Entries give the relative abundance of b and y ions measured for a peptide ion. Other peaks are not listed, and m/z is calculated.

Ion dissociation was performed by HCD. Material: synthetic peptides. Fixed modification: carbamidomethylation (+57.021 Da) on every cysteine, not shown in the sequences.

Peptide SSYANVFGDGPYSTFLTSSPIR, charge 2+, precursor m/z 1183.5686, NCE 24
[175.119,70] <y1>, [288.203,10] <y2>, [338.135,110] <b3>, [385.256,260] <y3>, [409.172,130] <b4>, [472.288,210] <y4>, [523.215,200] <b5>, [559.320,310] <y5>, [622.283,620] <b6>, [660.367,430] <y6>,
[769.352,200] <b7>, [773.452,200] <y7>, [799.396,30] <y15++>, [826.373,60] <b8>, [872.931,120] <y16++>, [920.520,190] <y8>, [922.465,60] <y17++>, [941.400,170] <b9>, [979.486,70] <y18++>, [998.421,80] <b10>,
[1015.005,80] <y19++>, [1021.568,160] <y9>, [1096.537,60] <y20++>, [1108.600,240] <y10>, [1258.537,50] <b12>, [1271.663,30] <y11>, [1345.570,30] <b13>, [1368.716,330] <y12>, [1425.737,670] <y13>, [1446.617,20] <b14>,
[1540.764,220] <y14>, [1593.686,20] <b15>, [1597.786,890] <y15>, [1706.770,40] <b16>, [1744.854,1000] <y16>, [1807.817,30] <b17>, [1843.922,110] <y17>, [1957.965,60] <y18>

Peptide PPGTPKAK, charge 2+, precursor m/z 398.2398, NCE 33
[147.113,420] <y1>, [195.113,80] <b2>, [218.150,210] <y2>, [346.245,70] <y3>, [349.713,680] <y7++>, [353.182,140] <b4>, [443.298,590] <y4>, [544.345,80] <y5>, [578.330,120] <b6>, [601.367,350] <y6>,
[698.420,1000] <y7>

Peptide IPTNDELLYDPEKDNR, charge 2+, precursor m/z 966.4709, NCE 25
[175.119,50] <y1>, [211.144,50] <b2>, [289.162,460] <y2>, [404.189,60] <y3>, [532.284,90] <y4>, [541.262,120] <b5>, [670.304,180] <b6>, [696.344,60] <y11++>, [758.379,1000] <y6>, [783.388,110] <b7>,
[861.402,130] <y14++>, [873.406,220] <y7>, [896.472,160] <b8>, [909.929,600] <y15++>, [1036.469,290] <y8>, [1059.536,80] <b9>, [1149.553,200] <y9>, [1174.563,620] <b10>, [1262.638,130] <y10>, [1391.680,110] <y11>,
[1643.780,140] <b14>, [1721.798,60] <y14>

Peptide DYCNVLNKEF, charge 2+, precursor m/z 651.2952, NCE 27
[166.086,1000] <y1>, [279.098,430] <b2>, [295.129,90] <y2>, [423.224,530] <y3>, [439.128,480] <b3>, [512.250,140] <y8++>, [537.267,530] <y4>, [553.171,270] <b4>, [650.351,770] <y5>, [652.240,850] <b5>,
[749.419,210] <y6>, [765.324,180] <b6>, [863.462,430] <y7>, [879.367,90] <b7>, [1007.461,70] <b8>, [1023.493,500] <y8>, [1136.504,570] <b9>

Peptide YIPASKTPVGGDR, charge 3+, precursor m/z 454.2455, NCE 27
[175.119,40] <y1>, [277.155,120] <b2>, [300.659,80] <y6++>, [351.182,20] <y7++>, [404.189,140] <y4>, [458.746,90] <y9++>, [494.265,130] <y10++>, [503.257,40] <y5>, [542.791,1000] <y11++>, [600.310,290] <y6>,
[701.358,150] <y7>, [829.453,30] <y8>, [916.485,80] <y9>, [987.522,20] <y10>

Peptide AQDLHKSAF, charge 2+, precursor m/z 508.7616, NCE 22
[166.086,210] <y1>, [200.103,510] <b2>, [237.123,120] <y2>, [315.130,260] <b3>, [324.155,80] <y3>, [351.700,50] <y6++>, [390.704,110] <b7++>, [409.214,170] <y7++>, [426.222,1000] <b8++>, [428.214,90] <b4>,
[452.250,210] <y4>, [473.243,170] <y8++>, [565.273,160] <b5>, [589.309,360] <y5>, [693.368,80] <b6>, [702.393,200] <y6>, [780.400,150] <b7>, [817.420,750] <y7>, [851.437,140] <b8>

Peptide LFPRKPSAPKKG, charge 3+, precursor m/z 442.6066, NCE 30
[204.134,120] <y2>, [261.160,70] <b2>, [342.706,20] <y7++>, [429.282,50] <y4>, [500.319,10] <y5>, [533.330,1000] <y10++>, [561.843,20] <b10++>, [587.351,10] <y6>, [606.864,140] <y11++>, [642.409,20] <b5>,
[684.404,10] <y7>

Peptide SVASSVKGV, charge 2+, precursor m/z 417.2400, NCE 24
[175.108,10] <y2>, [187.108,490] <b2>, [258.145,90] <b3>, [303.203,80] <y3>, [324.190,30] <y7++>, [345.177,60] <b4>, [402.271,20] <y4>, [489.303,90] <y5>, [576.335,230] <y6>, [647.372,1000] <y7>